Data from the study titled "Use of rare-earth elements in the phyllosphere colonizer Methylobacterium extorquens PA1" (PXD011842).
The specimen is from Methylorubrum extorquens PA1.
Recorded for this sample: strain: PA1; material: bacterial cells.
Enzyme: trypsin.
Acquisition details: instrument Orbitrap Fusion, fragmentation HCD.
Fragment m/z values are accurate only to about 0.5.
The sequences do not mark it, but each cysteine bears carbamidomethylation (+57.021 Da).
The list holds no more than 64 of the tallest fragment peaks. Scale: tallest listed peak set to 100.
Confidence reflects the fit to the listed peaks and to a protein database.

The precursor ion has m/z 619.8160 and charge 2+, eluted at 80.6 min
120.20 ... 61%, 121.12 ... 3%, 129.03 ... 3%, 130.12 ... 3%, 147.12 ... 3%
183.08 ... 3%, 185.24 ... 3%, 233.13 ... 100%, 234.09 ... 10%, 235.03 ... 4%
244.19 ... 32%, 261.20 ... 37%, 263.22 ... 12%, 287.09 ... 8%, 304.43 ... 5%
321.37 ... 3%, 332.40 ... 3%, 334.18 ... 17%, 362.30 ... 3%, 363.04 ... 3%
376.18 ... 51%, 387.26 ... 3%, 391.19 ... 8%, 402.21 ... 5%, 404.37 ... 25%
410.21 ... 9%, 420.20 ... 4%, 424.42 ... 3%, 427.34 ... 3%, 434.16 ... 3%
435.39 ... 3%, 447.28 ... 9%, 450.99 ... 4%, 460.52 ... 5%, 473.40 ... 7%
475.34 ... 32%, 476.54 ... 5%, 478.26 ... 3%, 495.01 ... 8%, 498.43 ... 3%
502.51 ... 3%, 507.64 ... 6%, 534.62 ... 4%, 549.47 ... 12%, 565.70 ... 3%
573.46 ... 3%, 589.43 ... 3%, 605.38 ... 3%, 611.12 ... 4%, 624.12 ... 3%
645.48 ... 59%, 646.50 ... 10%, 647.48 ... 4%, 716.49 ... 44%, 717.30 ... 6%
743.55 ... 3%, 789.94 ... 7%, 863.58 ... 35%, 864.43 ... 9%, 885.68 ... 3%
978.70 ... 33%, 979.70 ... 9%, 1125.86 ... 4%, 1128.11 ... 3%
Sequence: LFDFAGLACPK [99%]
Formula: C58H87N13O15S | Calculated monoisotopic mass: 1237.6165 Da | Bond coverage: 8 of 10 | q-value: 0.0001 | Neutral mass: 1237.617 Da
Fragment matches:
233.13  a2
120.20  imm(F)
645.48  y6
376.18  b3
716.49  y7
261.20  b2
863.58  y8
978.70  y9
475.34  y4
244.19  y2
404.37  y3
646.50  y6 M+1
979.70  y9 M+1
864.43  y8 M+1
717.30  y7 M+1
476.54  y4 M+1
130.12  y1-NH3
147.12  y1
387.26  y3-NH3